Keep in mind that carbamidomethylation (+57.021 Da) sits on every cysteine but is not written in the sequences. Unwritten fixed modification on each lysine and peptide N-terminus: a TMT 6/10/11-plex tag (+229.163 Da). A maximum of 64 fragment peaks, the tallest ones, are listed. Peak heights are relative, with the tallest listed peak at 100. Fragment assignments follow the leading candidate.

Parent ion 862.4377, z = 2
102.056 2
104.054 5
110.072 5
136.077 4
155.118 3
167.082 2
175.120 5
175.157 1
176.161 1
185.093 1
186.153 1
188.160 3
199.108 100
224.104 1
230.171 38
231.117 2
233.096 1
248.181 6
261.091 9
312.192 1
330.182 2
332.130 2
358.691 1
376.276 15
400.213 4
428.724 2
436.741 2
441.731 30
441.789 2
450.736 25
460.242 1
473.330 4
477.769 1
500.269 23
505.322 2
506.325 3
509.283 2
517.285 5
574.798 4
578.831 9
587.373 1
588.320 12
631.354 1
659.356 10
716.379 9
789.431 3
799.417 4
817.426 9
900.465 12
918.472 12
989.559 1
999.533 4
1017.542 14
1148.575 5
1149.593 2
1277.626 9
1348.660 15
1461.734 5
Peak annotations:
- 517.29: b3
- 588.32: b4
- 659.36: b5
- 716.38: b6
- 817.43: b7
- 918.47: b8
- 1017.54: b9
- 1148.58: b10
- 1277.63: b11
- 1348.66: b12
- 1461.73: b13
- 799.42: b7-H2O
- 900.47: b8-H2O
- 999.53: b9-H2O
- 789.43: a7
- 332.13: internal MEA
- 102.06: imm E
- 104.05: imm M
- 230.17: cleaved tag
Best candidate: GTEAAGTTVMEAIP(+15.99)M
ID confidence: 60%
Other contenders: GTEAAGTTVMEAIPM(+15.99), probability 30%
Positional isomers that this scan does not fully resolve.
Organism: Felis catus; Precursor neutral mass: 1722.861 Da

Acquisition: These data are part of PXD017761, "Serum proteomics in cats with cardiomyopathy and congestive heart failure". Derived from Felis catus. Sample conditions: material: serum. Proteolytic enzyme: trypsin. Instrument | Q Exactive.